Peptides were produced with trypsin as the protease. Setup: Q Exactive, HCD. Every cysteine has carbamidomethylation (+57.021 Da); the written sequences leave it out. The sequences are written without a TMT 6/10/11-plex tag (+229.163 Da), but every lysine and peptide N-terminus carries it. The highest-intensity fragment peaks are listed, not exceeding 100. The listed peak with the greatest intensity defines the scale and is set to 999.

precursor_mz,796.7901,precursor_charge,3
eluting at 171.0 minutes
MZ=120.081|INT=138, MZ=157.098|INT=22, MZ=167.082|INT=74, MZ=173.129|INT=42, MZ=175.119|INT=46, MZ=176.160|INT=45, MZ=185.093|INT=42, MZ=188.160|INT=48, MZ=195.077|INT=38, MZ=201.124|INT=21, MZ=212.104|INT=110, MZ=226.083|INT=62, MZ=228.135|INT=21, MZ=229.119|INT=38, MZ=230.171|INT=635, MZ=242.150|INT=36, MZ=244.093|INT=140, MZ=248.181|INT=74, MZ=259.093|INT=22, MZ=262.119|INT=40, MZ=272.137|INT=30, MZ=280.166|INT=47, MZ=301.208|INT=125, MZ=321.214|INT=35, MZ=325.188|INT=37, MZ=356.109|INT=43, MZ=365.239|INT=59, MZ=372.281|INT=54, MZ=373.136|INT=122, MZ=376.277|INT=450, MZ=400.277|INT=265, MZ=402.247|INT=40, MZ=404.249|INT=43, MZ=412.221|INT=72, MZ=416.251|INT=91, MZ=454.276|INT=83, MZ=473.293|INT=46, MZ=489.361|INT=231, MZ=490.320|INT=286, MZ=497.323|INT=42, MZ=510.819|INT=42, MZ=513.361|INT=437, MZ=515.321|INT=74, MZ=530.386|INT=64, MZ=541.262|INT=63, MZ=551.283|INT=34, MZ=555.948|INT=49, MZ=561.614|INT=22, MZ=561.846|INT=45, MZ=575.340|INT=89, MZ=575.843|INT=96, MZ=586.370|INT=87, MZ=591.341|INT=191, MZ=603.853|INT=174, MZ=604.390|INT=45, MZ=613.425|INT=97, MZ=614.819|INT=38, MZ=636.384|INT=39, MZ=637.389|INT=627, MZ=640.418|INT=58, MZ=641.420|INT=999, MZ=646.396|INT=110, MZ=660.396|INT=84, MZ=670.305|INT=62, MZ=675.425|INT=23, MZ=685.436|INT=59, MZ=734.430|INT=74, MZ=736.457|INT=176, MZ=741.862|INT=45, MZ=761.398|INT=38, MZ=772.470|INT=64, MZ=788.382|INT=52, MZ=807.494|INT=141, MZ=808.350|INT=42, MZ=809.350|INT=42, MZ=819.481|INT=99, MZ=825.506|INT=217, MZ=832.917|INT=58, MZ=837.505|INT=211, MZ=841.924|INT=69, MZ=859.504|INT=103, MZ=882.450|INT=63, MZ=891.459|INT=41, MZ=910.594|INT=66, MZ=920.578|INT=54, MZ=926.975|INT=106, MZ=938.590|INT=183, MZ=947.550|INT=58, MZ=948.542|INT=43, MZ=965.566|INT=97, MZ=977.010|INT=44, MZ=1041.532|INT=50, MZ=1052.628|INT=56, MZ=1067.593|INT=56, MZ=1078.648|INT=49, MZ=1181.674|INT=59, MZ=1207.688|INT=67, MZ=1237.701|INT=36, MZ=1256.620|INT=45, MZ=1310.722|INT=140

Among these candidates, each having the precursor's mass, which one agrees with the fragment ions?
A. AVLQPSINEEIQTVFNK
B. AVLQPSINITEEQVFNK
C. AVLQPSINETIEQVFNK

Answer A: AVLQPSINEEIQTVFNK.

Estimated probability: 0.99
What each peak is:
mz,ion
376.277,y(1)
490.320,y(2)
637.389,y(3)
736.457,y(4)
837.505,y(5)
965.566,y(6)
1078.648,y(7)
1207.688,y(8)
301.208,b(1)
400.277,b(2)
513.361,b(3)
641.420,b(4)
825.506,b(6)
938.590,b(7)
1052.628,b(8)
1181.674,b(9)
1310.722,b(10)
473.293,y(2)-NH3
947.550,y(6)-H2O
948.542,y(6)-NH3
807.494,b(6)-H2O
920.578,b(7)-H2O
372.281,a(2)
613.425,a(4)
910.594,a(7)
157.098,internal PS-CO
167.082,internal PS-H2O
173.129,internal SI-CO
185.093,internal PS
201.124,internal SI
226.083,internal NE-H2O
228.135,internal IN
242.150,internal LQ
244.093,internal NE
259.093,internal EE
262.119,internal FN
373.136,internal NEE
412.221,internal PSIN
541.262,internal PSINE
670.305,internal PSINEE
120.081,immonium F
230.171,intact tag